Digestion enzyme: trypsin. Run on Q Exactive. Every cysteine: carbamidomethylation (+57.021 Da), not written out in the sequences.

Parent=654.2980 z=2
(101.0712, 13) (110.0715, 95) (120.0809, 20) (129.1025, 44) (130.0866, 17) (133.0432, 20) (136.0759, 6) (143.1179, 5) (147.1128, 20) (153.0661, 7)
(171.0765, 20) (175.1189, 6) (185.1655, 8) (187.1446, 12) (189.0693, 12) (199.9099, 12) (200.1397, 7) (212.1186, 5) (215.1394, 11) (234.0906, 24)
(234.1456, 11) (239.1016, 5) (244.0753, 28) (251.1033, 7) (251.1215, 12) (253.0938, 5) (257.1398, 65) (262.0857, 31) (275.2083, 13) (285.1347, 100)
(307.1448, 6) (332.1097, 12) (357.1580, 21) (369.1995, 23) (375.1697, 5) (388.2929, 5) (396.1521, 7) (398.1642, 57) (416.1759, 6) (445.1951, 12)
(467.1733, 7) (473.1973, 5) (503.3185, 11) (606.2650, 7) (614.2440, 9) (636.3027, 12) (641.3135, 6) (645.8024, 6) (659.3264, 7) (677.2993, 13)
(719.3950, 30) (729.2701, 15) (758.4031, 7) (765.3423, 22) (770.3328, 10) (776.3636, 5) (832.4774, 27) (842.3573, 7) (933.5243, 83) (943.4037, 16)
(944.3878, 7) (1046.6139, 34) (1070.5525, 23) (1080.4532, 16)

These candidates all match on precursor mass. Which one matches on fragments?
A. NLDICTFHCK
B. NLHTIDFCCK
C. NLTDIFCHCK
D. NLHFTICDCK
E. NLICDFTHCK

Chosen: B (NLHTIDFCCK). b and y ions matched in the spectrum: 3 for A, 8 for B, 3 for C, 4 for D and 3 for E.

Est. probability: 0.99
Fragment assignments:
  110.0715 Imm-H
  120.0809 Imm-F
  129.1025 y1-H2O
  130.0866 y1-NH3
  133.0432 Imm-C(cam)
  147.1128 y1
  200.1397 a2
  307.1448 y2
  467.1733 y3
  614.2440 y4
  729.2701 y5
  842.3573 y6
  943.4037 y7
  1080.4532 y8
Apparently also in the isolation window: CTITLTDDLKK (2+), giving b2 262.0857, y2 275.2083, b3 375.1697, y3 388.2929, y4 503.3185, y6 719.3950, y7 832.4774, y8 933.5243, y9 1046.6139